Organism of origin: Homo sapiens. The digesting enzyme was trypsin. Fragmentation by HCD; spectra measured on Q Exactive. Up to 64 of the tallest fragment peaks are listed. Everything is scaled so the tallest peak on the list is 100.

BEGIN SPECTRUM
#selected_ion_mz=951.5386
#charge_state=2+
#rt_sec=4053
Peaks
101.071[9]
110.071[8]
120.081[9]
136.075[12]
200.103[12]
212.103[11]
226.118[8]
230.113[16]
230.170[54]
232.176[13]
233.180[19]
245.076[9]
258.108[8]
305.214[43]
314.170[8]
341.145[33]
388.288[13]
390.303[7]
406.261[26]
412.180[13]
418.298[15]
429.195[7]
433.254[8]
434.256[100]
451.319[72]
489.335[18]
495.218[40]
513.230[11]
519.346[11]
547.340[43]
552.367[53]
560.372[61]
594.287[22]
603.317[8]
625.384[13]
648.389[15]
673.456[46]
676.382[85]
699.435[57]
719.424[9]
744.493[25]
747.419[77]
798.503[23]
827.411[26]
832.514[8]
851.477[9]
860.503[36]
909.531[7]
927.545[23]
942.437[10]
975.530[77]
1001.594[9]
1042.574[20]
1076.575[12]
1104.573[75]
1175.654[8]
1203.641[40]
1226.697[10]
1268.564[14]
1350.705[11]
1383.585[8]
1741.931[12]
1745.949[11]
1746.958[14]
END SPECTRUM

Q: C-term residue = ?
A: Residue: lysine (K).

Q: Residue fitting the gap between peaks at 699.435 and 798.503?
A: That is a gap of 99.068, so it matches valine (V) (residue mass 99.068).

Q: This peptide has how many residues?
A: Its length is 11 residues.

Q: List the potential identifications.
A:
* [TMTpro]-ELEALDEVFTK[TMTpro] - 0.99

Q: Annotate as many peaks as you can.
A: F immonium (120.081) | int. DE (245.076) | cleaved tag (305.214) | int. LEA (314.170) | a(1) (406.261) | int. EALD (429.195) | b(1) (434.256) | y(1) (451.319) | a(2) (519.346) | b(2) (547.340) | y(2) (552.367) | a(3) (648.389) | b(3) (676.382) | y(3) (699.435) | a(4) (719.424) | b(4) (747.419) | y(4) (798.503) | a(5) (832.514) | b(5) (860.503) | y(5)-H2O (909.531) | y(5) (927.545) | b(6) (975.530) | y(6) (1042.574) | a(7) (1076.575) | b(7) (1104.573) | b(8) (1203.641) | y(8) (1226.697) | b(9) (1350.705)

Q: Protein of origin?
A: Neudesin (NENF, Q9UMX5), residues 121 to 131.

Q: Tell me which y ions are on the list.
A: y1, y2, y3, y4, y5, y6 and y8.

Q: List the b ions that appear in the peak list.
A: b1, b2, b3, b4, b5, b6, b7, b8 and b9.